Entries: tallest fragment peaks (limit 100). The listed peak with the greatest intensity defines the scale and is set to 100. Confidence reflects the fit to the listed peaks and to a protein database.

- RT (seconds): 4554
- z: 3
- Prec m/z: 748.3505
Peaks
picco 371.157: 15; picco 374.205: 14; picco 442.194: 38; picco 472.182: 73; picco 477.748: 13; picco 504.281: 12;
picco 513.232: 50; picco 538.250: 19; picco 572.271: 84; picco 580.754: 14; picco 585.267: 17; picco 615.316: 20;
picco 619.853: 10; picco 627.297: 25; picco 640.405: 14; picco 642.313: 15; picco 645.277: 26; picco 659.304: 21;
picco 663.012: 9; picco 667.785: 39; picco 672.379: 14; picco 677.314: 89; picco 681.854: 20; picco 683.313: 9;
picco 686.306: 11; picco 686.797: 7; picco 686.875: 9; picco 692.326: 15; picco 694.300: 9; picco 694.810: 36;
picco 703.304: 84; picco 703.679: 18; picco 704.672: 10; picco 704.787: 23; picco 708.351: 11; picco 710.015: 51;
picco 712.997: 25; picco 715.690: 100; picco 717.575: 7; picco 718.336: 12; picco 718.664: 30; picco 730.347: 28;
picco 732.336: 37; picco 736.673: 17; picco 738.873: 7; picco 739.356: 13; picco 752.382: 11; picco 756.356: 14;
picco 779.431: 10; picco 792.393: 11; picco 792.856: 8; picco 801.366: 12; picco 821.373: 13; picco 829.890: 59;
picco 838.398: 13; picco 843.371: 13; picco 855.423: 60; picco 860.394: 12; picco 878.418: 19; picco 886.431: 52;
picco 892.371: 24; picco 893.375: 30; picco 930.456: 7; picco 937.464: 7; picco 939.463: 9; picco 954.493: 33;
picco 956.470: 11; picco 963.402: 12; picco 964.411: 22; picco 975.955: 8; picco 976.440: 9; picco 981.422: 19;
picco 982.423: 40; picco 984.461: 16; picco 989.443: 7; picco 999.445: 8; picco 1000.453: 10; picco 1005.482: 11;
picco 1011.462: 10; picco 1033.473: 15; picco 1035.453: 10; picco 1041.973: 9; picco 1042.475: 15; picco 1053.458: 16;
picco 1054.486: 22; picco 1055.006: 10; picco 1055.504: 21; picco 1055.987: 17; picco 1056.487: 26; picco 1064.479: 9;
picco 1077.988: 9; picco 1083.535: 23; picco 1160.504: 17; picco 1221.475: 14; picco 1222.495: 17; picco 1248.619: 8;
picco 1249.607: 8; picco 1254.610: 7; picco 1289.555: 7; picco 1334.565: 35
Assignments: 472.182 (y4); 585.267 (y5 +I); 732.336 (y6 +F); 860.394 (y7 +Q); 989.443 (y8 +E); 1160.504 (y10 +GN); 580.754 (y10^2); 1289.555 (y11 +E); 645.277 (y11^2); 694.810 (y12^2 +V); 801.366 (y14^2 +NV); 642.313 (b6); 756.356 (b7 +N); 855.423 (b8 +V); 954.493 (b9 +V); 1083.535 (b10 +E); 1254.610 (b12 +GN); 374.205 (y4-H3PO4); 843.371 (y7-NH3); 752.382 (y14-H3PO4^2); 792.856 (y14-NH3^2); 838.398 (b8-NH3); 937.464 (b9-NH3); 715.690 (p-H3PO4^3)
Peptide matches:
1. LGEDNINVVEGNEQFISAS(ph)K	moderate
2. LGEDNINVVEGNEQFIS(ph)ASK	very low
Too few site-determining ions to place the modification firmly.
Protein match: Serine protease 1 (PRSS1, P00760); Residues: 73-92; Organism: Bos taurus; Neutral mass: 2242.030 Da

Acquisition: Sample organism: Mus musculus. Endogenous BAF complex was immunoprecipitated with an anti-Arid1a antibody from mouse embryonic stem cell nuclear extracts and cross-linked on beads with the MS-cleavable cross-linker DSSO to map protein interaction surfaces. Several independent cross-linking experiments were analysed, revealing cross-links among co-purifying Thrap3, Bclaf1 and Erh. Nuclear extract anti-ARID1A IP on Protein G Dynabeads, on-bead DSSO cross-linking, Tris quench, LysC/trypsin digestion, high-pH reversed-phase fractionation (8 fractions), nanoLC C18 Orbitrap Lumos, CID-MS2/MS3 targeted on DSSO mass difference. The protease used was trypsin. Instrument: Orbitrap Fusion Lumos, CID.